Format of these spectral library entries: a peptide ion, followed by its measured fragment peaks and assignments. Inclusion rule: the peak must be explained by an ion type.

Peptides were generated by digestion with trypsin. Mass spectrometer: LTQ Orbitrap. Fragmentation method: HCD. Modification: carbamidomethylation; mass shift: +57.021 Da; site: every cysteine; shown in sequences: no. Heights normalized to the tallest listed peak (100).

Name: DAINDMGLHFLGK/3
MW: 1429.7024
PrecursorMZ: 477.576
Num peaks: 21
120.0806 33 F immonium
129.1023 37 y1-H2O
130.0867 8 y1-NH3
147.1128 18 y1
159.0765 100 a2
186.1240 8 y2-H2O
187.0708 50 b2
202.0832 12 internal-ND-CO
204.1350 35 y2
228.1345 13 internal-IN
230.0773 28 internal-ND
317.2185 13 y3
343.1588 9 internal-IND
451.7528 14 y8++
464.2882 30 y4
566.2816 14 y10++
601.3472 20 y5
771.4442 35 y7
902.4897 19 y8
1017.5159 11 y9
1131.5585 13 y10
ID confidence: confident, 99%

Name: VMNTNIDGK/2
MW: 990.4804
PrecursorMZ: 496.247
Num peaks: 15
129.1022 42 y1-H2O
130.0866 15 y1-NH3
147.1131 28 y1
203.1213 100 a2
204.1355 19 y2
216.0978 25 internal-NT
231.1179 20 b2
319.1613 30 y3
432.2450 10 y4
546.2853 18 y5
647.3362 26 y6
743.3677 10 y7-H2O
744.3586 21 y7-NH3
761.3780 72 y7
892.4197 33 y8
ID confidence: confident, 99%

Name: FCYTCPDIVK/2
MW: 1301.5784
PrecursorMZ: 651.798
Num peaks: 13
120.0807 100 F immonium
129.1024 29 y1-H2O
130.0858 9 y1-NH3
136.0757 40 Y immonium
147.1132 25 y1
213.0863 9 internal-PD
280.1115 11 a2
308.1057 25 b2
326.1728 11 internal-PDI
571.3447 19 y5
731.3728 16 y6
832.4240 27 y7
995.4826 39 y8
ID confidence: confident, 99%

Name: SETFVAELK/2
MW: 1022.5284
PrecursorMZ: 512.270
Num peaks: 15
120.0809 73 F immonium
129.1024 73 y1-H2O
130.0865 17 y1-NH3
147.1134 47 y1
189.0870 100 a2
217.0820 72 b2
260.1973 29 y2
300.1185 12 b3-H2O
300.1567 16 internal-VAE
318.1312 19 b3
389.2412 12 y3
460.2779 38 y4
559.3436 40 y5
706.4150 33 y6
807.4569 49 y7
ID confidence: confident, 99%